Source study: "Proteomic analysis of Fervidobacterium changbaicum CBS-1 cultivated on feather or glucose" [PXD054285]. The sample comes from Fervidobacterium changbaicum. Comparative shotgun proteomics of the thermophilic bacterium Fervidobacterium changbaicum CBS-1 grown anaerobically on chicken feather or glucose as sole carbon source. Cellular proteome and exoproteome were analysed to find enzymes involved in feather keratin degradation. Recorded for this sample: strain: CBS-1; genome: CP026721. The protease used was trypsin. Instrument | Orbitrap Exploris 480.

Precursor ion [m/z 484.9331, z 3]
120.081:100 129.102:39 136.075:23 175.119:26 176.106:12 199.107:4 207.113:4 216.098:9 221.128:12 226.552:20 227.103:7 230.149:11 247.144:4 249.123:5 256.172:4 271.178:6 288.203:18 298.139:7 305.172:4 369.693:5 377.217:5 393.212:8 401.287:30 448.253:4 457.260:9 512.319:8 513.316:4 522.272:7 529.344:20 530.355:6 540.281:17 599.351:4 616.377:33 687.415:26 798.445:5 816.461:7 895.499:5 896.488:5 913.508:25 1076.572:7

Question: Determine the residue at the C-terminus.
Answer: Arginine, i.e. R.

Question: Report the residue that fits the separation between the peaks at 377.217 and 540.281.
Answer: It works out to 163.064, which fits tyrosine (Y) (residue mass 163.063).

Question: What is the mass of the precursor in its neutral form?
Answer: Neutral mass = 3 × (m/z − 1.00728) = 1451.777 Da.

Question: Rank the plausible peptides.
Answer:
* FTKYPEASQIIR, 99%

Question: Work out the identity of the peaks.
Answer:
mz,ion
175.12,y_1
288.20,y_2
401.29,y_3
529.34,y_4
616.38,y_5
687.42,y_6
816.46,y_7
913.51,y_8
457.26,y_8++
1076.57,y_9
249.12,b_2
377.22,b_3
540.28,b_4
271.18,y_2-NH3
512.32,y_4-NH3
599.35,y_5-NH3
798.45,y_7-H2O
895.50,y_8-H2O
896.49,y_8-NH3
448.25,y_8-H2O++
522.27,b_4-H2O
221.13,a_2
199.11,PE-CO internal
216.10,SQ internal
227.10,PE internal
230.15,TK internal
298.14,PEA internal
393.21,TKY internal
120.08,immonium F
136.08,immonium Y

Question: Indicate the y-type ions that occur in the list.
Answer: y1, y2, y3, y4, y5, y6, y7, y8 and y9.

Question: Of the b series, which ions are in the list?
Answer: b2, b3 and b4.

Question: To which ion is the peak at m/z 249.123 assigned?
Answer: At m/z 249.123: b_2, corresponding to the first 2 residues (FT), charge 1+.